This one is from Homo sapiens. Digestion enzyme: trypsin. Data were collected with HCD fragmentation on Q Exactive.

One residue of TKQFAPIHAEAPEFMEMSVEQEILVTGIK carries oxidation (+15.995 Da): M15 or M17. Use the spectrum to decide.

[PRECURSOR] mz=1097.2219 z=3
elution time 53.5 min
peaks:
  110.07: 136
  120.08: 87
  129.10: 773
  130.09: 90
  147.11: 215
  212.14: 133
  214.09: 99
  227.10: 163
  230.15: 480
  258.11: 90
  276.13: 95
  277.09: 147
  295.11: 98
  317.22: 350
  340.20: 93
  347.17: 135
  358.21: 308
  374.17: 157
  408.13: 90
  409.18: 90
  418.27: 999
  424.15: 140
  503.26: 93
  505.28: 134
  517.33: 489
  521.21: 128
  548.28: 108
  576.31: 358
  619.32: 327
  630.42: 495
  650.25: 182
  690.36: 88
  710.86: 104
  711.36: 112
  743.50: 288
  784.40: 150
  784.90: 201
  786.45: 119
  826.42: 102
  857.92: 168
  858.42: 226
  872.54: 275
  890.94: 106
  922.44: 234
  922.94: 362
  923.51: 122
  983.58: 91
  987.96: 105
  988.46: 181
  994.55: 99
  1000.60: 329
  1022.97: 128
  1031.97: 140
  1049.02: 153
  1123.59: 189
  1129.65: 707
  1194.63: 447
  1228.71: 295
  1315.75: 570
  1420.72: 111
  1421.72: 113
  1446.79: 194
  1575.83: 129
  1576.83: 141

The modification lies on M15, hence TKQFAPIHAEAPEFM[Oxidation]EMSVEQEILVTGIK. M15, not M17, is consistent with b15++ at 857.92, b16++ at 922.44 and y13 at 1446.79.

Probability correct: 99%
Ion assignments: imm H (110.07) | imm F (120.08) | y1-H2O (129.10) | y1-NH3 (130.09) | y1 (147.11) | b2-H2O (212.14) | int(PE) (227.10) | b2 (230.15) | int(EQ) (258.11) | int(QF) (276.13) | int(M[Oxidation]E) (277.09) | int(FM[Oxidation]) (295.11) | y3 (317.22) | b3-H2O (340.20) | int(QFA) (347.17) | b3 (358.21) | int(PEF) (374.17) | int(M[Oxidation]EM) (408.13) | int(HAEA) (409.18) | y4 (418.27) | int(EFM[Oxidation]) (424.15) | b4 (505.28) | y5 (517.33) | int(PEFM[Oxidation]) (521.21) | int(PIHAE) (548.28) | b5 (576.31) | int(PIHAEA) (619.32) | y6 (630.42) | int(PEFM[Oxidation]E) (650.25) | b13++ (710.86) | b13++ isotope (711.36) | y7 (743.50) | b14++ (784.40) | b14++ isotope (784.90) | b7 (786.45) | b15++ (857.92) | b15++ isotope (858.42) | y8 (872.54) | b16++ (922.44) | b16++ isotope (922.94) | b8 (923.51) | y9-NH3 (983.58) | b17++ (987.96) | b17++ isotope (988.46) | b9 (994.55) | y9 (1000.60) | b18-NH3++ (1022.97) | b10 (1123.59) | y10 (1129.65) | b11 (1194.63) | y11 (1228.71) | y12 (1315.75) | b13 (1420.72) | b13 isotope (1421.72) | y13 (1446.79) | y14 (1575.83) | y14 isotope (1576.83)